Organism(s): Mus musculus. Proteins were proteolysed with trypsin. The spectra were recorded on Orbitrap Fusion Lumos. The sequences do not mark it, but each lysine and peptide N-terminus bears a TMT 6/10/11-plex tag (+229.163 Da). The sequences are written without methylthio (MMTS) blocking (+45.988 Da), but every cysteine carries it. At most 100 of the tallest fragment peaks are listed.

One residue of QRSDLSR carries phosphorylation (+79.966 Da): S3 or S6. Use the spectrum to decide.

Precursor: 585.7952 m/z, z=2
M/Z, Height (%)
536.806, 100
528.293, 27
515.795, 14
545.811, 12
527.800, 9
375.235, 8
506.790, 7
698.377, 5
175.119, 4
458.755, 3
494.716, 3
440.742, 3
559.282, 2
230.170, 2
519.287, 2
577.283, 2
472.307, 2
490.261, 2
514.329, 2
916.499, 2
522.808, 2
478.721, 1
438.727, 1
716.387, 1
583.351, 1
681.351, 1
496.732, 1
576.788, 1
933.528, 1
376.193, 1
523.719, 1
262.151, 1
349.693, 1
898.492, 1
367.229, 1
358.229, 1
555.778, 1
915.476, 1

The site is S3, that is, QRS[Phospho]DLSR. Fits S3, not S6: y2 at 262.151, y3 at 375.235 and y4 at 490.261.

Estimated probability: 99%
Matched peaks: y1 = 175.119 | y2 = 262.151 | y3 = 375.235 | y4 = 490.261 | b1 = 358.229 | b2 = 514.329 | y5-H3PO4 = 559.282 | b3-H3PO4 = 583.351 | b4-H3PO4 = 698.377 | b4-H3PO4^2+ = 349.693 | b6-H3PO4 = 898.492 | precursor-H3PO4^2+ = 536.806 | precursor-H2O^2+ = 576.788 | precursor-NH3^2+ = 577.283 | tag ion = 230.170